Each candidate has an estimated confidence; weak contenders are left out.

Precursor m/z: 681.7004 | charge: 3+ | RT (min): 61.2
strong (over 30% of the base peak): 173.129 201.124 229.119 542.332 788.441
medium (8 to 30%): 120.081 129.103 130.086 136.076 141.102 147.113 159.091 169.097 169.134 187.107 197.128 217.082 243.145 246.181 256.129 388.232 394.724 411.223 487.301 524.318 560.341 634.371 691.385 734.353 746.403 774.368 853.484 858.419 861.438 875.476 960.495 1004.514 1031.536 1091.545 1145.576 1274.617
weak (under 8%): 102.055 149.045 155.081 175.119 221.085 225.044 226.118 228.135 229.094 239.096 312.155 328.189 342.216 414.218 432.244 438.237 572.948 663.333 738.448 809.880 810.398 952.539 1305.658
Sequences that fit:
* SINKVPVDVSESPGFVVNR (prob. 99%)
Formula: C90H147N25O29
Mass error: -0.1 ppm
Share of listed intensity explained: 58%
Backbone bonds with an ion: 13 of 18
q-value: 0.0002
Protein: 3-hydroxybutyryl-CoA dehydrogenase (hbd, P45364)
Order not shown by the fragments: S1-I2, N3-V5, P6-V7, V17-N18
Labelled peaks:
y7	788.441
b2	201.124
a2	173.129
b5	542.332
y8	875.476
y10	1091.545
y6	691.385
y7(2+)	394.724
int. VS-H2O	169.097
y4	487.301
y3	388.232
y5	634.371
int. SE	217.082
int. NK	243.145
Imm-F	120.081
int. VPVD	411.223
b5-H2O	524.318
y9	1004.514
int. VP-CO	169.134
int. VP	197.128
b8	853.484
int. VS	187.107
int. IN	228.135
int. NKV	342.216
b9	952.539
b7	738.448
y1	175.119
int. PVD	312.155
int. PG	155.081
Imm-E	102.055
y12	1305.658
y8(2+)	438.237
Probably co-isolated: VEVPASWENAVDADKGEVK [z=3] - y1 147.113, b2 229.119, y2 246.181, b3 328.189, y4 432.244, y5 560.341, y7 746.403, y8 861.438, y9 960.495, y10 1031.536, y11 1145.576, y12 1274.617

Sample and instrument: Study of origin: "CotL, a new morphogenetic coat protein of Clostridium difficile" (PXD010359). In terms of species, the sample is from Clostridioides difficile 630. The sample: strain: 630; material: spores; extract: total spore proteins, urea 8 M. Proteins were cut into peptides with trypsin. The measurements used Q Exactive HF as the mass spectrometer and HCD for fragmentation.